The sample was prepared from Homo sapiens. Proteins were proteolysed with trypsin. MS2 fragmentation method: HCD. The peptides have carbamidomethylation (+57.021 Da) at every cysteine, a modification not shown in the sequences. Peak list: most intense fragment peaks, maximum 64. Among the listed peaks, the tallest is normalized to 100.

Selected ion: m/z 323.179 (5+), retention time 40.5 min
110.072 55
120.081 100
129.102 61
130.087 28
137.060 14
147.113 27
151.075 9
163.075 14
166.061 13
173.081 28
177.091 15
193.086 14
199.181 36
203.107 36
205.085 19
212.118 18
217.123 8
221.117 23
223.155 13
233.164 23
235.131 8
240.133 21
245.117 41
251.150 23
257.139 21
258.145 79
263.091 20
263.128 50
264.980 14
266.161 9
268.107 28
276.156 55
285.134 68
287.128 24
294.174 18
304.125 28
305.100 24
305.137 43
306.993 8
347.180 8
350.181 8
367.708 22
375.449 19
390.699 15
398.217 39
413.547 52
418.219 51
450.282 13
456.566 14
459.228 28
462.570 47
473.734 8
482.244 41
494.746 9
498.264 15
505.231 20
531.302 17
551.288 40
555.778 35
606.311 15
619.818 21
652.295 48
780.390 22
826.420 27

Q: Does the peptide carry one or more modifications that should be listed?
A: No modifications to list.

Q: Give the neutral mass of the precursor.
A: 1610.859 Da, where the mass equals 5 times (m/z − 1.00728).

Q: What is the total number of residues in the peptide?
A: Number of residues: 13.

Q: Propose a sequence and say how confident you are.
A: LLFHLAHKFNDEK - confident

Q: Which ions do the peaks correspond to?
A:
110.072	H immonium
120.081	F immonium
129.102	y1-18
130.087	y1-17
147.113	y1
199.181	a2
258.145	y2-18
276.156	y2
390.699	y6(2+)
398.217	int LFH
413.547	y10(3+)
450.282	int LAHK
459.228	y7(2+)
462.570	y11(3+)
494.746	y8(2+)
551.288	y9(2+)
619.818	y10(2+)
652.295	y5
780.390	y6

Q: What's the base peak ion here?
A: mz=120.081; ion=F immonium; description=the immonium ion of phenylalanine